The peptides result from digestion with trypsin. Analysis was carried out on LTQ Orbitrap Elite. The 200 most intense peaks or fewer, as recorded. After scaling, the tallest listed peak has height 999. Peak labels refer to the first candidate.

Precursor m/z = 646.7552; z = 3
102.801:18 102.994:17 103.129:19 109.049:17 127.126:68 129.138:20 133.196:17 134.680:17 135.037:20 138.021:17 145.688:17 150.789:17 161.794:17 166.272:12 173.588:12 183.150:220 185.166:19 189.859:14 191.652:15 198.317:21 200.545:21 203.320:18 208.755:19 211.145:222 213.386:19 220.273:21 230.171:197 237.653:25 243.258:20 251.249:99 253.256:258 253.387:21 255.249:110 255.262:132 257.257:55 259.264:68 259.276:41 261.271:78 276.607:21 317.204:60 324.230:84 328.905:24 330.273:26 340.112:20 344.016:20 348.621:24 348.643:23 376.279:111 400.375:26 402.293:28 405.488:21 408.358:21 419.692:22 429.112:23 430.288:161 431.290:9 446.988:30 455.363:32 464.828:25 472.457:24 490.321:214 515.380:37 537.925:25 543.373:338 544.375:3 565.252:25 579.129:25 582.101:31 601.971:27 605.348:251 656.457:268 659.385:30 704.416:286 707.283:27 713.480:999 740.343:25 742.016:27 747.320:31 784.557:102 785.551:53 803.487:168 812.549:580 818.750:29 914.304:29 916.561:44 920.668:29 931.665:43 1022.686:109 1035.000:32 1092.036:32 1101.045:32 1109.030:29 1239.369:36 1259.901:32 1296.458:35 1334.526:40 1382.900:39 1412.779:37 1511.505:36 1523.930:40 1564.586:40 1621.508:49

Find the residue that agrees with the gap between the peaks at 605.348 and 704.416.
The match is valine (V): gap 99.068, residue mass 99.068.

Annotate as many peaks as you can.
{"127.126": "reporter", "129.138": "reporter", "183.150": "internal PL-CO", "211.145": "internal PL", "230.171": "whole tag", "317.204": "b1", "324.230": "internal PLL", "376.279": "y1", "402.293": "a2", "430.288": "b2", "431.290": "b2+i", "490.321": "y2", "515.380": "a3", "543.373": "b3", "544.375": "b3+i", "605.348": "y3", "656.457": "b4", "704.416": "y4", "713.480": "b5", "784.557": "a6", "803.487": "y5", "812.549": "b6", "1022.686": "b8"}

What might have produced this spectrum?
[+229.1629]-SILLGVPLLVVDNK[+229.1629] (confidence 99%)